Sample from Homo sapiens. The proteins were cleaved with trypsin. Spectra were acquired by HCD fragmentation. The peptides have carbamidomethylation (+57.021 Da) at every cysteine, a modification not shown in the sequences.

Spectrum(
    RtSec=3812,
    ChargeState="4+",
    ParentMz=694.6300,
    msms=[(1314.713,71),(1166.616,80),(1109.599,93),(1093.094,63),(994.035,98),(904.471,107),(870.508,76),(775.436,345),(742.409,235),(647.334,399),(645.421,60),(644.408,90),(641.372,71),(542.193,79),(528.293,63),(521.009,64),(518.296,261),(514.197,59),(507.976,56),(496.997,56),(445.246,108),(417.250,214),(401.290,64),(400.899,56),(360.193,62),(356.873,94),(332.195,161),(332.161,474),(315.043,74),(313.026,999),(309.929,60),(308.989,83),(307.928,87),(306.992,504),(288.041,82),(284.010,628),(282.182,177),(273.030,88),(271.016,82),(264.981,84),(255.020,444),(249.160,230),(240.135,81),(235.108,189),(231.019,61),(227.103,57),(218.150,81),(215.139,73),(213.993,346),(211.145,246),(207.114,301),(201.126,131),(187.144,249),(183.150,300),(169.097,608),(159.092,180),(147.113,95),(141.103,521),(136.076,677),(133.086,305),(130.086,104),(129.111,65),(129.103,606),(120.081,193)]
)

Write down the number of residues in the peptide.
It contains 23 residues.

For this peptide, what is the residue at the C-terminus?
The residue is lysine (K).

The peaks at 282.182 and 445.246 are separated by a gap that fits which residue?
With a residue mass of 163.063, tyrosine (Y) matches the gap of 163.064.

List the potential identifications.
LPAYLTIQMVRFFYKEKESVNAK (very high, 99%)

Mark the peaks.
- Y immonium, 136.076
- y1-H2O+, 129.103
- internal PAY, 332.161
- y6+, 647.334
- y7+, 775.436
- a2+, 183.150
- y5+, 518.296
- b2+, 211.145
- a4+, 417.250
- F immonium, 120.081
- b3+, 282.182
- y3+, 332.195
- y2-NH3+, 201.126
- b4+, 445.246
- y8+, 904.471
- y1-NH3+, 130.086
- y1+, 147.113
- y18++, 1109.599
- y2+, 218.150
- b6-H2O+, 641.372

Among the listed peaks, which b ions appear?
b2, b3 and b4.